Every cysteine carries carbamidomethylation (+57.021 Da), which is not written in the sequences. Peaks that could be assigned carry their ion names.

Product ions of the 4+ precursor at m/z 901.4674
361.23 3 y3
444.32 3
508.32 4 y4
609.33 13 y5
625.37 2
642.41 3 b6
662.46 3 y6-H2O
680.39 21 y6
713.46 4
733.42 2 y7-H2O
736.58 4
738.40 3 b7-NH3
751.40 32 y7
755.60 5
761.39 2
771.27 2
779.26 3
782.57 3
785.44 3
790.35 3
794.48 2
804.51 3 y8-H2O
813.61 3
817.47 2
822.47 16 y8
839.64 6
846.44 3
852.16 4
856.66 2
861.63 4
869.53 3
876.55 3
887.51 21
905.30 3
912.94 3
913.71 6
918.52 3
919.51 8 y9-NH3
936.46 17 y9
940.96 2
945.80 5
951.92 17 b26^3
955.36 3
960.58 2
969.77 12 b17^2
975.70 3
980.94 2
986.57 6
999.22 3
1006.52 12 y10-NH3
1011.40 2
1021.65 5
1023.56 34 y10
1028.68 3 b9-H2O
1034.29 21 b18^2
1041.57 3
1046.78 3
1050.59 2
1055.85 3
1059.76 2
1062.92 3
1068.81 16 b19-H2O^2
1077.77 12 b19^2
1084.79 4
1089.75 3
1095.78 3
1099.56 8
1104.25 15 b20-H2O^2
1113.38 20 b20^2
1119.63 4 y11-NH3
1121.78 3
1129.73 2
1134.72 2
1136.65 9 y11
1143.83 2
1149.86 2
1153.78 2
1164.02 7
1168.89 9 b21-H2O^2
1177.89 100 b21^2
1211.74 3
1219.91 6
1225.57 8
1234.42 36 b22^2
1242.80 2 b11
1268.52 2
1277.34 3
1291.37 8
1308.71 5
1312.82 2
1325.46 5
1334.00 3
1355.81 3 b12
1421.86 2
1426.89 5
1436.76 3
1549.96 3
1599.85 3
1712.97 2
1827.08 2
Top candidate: GEIDLNLYKPVIAHNFLESAELLSNAAATFGER (99%)
Modified residues: none; Elemental formula: C162H252N42O51; Theoretical neutral mass: 3601.8417 Da; Backbone bonds with an ion: 17 of 32; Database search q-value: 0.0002; Neutral mass: 3601.840 Da; Residues the ladder does not order: G1-N6, L7-V11, A13-L17, G31-R33

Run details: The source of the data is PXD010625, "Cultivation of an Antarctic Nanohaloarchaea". The sample: run type: fraction series; organism: Candidatus Nanohaloarchaeum antarcticus with Halorubrum lacusprofundi (enrichment co-culture); material: cells (whole cell protein extract); extract: SDS-PAGE gel slice, in-gel trypsin digest; fraction: gel slice 52-95 kDa. Digestion was done with trypsin. MS used: Orbitrap Fusion Lumos. Low-resolution MS/MS; allow 0.5 m/z on fragment masses.